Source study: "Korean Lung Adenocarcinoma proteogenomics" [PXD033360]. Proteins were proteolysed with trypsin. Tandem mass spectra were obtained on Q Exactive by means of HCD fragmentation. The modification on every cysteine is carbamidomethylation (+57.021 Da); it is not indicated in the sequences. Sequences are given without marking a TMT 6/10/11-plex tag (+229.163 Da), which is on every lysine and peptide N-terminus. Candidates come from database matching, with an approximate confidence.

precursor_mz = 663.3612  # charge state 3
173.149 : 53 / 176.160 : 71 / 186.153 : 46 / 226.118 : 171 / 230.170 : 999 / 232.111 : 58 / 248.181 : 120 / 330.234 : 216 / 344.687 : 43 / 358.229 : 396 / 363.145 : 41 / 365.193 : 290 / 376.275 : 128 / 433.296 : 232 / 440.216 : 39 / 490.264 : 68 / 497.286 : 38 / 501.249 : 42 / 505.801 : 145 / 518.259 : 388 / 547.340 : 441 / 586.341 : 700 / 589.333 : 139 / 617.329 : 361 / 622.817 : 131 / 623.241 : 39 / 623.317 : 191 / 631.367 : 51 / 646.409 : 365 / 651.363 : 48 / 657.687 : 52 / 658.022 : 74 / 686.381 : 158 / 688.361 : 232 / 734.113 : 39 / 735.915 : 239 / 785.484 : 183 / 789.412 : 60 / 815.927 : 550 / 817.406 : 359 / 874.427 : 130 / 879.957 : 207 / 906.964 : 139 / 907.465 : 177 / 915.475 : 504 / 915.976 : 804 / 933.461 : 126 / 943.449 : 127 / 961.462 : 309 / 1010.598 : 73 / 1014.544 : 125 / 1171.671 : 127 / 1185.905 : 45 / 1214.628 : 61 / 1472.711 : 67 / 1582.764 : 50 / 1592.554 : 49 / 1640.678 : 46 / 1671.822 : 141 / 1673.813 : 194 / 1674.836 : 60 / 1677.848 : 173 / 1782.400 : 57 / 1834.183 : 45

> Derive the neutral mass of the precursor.
It is 1987.062 Da, since (m/z − 1.00728) × 3 gives that value.

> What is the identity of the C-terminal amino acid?
Lysine, symbol K.

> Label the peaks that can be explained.
ion	m/z
internal PQ	226.118
tag ion	230.170
a1	330.234
b1	358.229
y1	376.275
y2	433.296
a2	490.264
y7-NH3²⁺	505.801
b2	518.259
y3	547.340
y9²⁺	586.341
a3	589.333
b3	617.329
y4	646.409
parent-NH3³⁺	657.687
parent-NH3³⁺ 13C	658.022
y11²⁺	686.381
b4	688.361
y12²⁺	735.915
y5-NH3	785.484
a5	789.412
y13²⁺	815.927
b5	817.406
b6	874.427
a7	933.461
b7-H2O	943.449
b7	961.462
y7-NH3	1010.598
y9	1171.671

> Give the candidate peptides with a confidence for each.
QCVAEGSPQRVNGK
Est. probability: 99%